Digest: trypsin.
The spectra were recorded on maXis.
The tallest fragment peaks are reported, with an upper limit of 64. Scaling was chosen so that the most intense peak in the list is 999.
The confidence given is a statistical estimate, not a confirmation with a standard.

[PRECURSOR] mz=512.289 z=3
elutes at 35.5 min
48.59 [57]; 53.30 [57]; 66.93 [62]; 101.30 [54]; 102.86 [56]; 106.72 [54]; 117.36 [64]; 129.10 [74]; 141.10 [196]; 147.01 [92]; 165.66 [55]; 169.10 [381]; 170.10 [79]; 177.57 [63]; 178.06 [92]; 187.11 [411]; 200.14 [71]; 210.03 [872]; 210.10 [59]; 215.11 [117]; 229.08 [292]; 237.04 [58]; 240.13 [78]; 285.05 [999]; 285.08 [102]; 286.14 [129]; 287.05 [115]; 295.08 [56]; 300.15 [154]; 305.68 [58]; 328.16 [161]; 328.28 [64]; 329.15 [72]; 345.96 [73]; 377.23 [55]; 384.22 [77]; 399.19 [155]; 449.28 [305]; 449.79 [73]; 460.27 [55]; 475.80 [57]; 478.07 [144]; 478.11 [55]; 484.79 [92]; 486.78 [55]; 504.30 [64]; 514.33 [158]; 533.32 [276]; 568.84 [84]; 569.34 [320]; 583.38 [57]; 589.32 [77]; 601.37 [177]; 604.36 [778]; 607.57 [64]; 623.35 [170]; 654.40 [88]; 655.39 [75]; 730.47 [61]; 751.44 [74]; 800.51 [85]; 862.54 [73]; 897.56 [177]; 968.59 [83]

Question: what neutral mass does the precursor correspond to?
1533.845 Da; that is (m/z − 1.00728) times 3.

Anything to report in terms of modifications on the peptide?
Yes. Modification(s): acetylation on the N-terminus.

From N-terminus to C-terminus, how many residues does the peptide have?
Residue count: 16.

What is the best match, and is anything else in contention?
(ac)-ADVAAPAPAKSPAAKK
How sure: 99%
Lower-ranked matches: -

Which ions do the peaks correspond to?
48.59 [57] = n/a; 53.30 [57] = n/a; 66.93 [62] = n/a; 101.30 [54] = n/a; 102.86 [56] = n/a; 106.72 [54] = n/a; 117.36 [64] = n/a; 129.10 [74] = y1-H2O; 141.10 [196] = n/a; 147.01 [92] = n/a; 165.66 [55] = n/a; 169.10 [381] = n/a; 170.10 [79] = n/a; 177.57 [63] = n/a; 178.06 [92] = n/a; 187.11 [411] = n/a; 200.14 [71] = n/a; 210.03 [872] = n/a; 210.10 [59] = n/a; 215.11 [117] = n/a; 229.08 [292] = b2; 237.04 [58] = n/a; 240.13 [78] = internal AAP; 285.05 [999] = n/a; 285.08 [102] = n/a; 286.14 [129] = internal DVA; 287.05 [115] = n/a; 295.08 [56] = n/a; 300.15 [154] = a3; 305.68 [58] = n/a; 328.16 [161] = n/a; 328.28 [64] = n/a; 329.15 [72] = n/a; 345.96 [73] = n/a; 377.23 [55] = n/a; 384.22 [77] = n/a; 399.19 [155] = b4; 449.28 [305] = y9(2+); 449.79 [73] = n/a; 460.27 [55] = n/a; 475.80 [57] = y10-H2O(2+); 478.07 [144] = n/a; 478.11 [55] = n/a; 484.79 [92] = y10(2+); 486.78 [55] = n/a; 504.30 [64] = n/a; 514.33 [158] = y5; 533.32 [276] = y11(2+); 568.84 [84] = y12(2+); 569.34 [320] = n/a; 583.38 [57] = n/a; 589.32 [77] = n/a; 601.37 [177] = y6; 604.36 [778] = y13(2+); 607.57 [64] = n/a; 623.35 [170] = n/a; 654.40 [88] = n/a; 655.39 [75] = n/a; 730.47 [61] = n/a; 751.44 [74] = n/a; 800.51 [85] = y8; 862.54 [73] = n/a; 897.56 [177] = y9; 968.59 [83] = y10

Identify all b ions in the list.
b2 and b4.